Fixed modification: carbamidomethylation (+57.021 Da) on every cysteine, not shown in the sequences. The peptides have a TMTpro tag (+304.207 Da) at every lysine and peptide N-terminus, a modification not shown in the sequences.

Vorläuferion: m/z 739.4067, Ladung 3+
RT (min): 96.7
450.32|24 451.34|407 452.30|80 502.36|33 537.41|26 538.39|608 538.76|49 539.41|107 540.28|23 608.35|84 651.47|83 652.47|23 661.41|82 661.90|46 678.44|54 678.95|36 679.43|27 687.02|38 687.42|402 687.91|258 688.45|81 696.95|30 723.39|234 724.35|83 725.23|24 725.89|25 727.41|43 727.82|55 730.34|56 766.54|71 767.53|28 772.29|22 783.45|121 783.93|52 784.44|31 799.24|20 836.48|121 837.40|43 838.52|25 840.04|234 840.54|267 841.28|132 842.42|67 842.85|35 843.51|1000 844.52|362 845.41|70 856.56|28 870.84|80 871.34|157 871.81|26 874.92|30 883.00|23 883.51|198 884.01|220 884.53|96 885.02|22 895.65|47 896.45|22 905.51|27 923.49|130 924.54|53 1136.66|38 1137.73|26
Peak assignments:
* 451.34 = y1+ +K
* 538.39 = y2+ +S
* 651.47 = y3+ +L
* 766.54 = y4+ +D
* 895.65 = y5+ +E
* 687.42 = y10++
* 883.00 = y13++ +DYI
* 730.34 = b3+ +FDY
* 843.51 = b4+ +I
* 1136.66 = b7+ +PPV
* 661.41 = b9++ +NA
* 725.89 = b10++ +E
* 783.45 = b11++ +D
* 840.04 = b12++ +L
* 767.53 = y4+ M+1
* 844.52 = b4+ M+1
* 896.45 = y5+ M+1
* 1137.73 = b7+ M+1
Best match: FDYIPPVNAEDLSK
Reliability: confident, 99%
Monoisotopic mass: 2215.2022 Da; Mass error: -1.8 ppm; Neutral mass: 2215.198 Da; Order not fixed by the main ion series: D2-Y3, P5-V7, N8-A9

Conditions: Sampled organism(s): Macaca mulatta. Adult male rhesus macaques consumed daily THC edibles with stepwise dose increases, then stopped THC; each animal served as its own control. Seminal fluid was sampled before THC, at moderate and heavy THC doses, and after discontinuation, and compared by TMT quantitative proteomics. Sample conditions: run type: fraction series; material: seminal fluid; mixed conditions: pre-THC, moderate THC, heavy THC and post-discontinuation samples plus pooled reference. Digested with trypsin. These spectra were measured on Orbitrap Fusion. Low-resolution MS/MS; allow 0.5 m/z on fragment masses.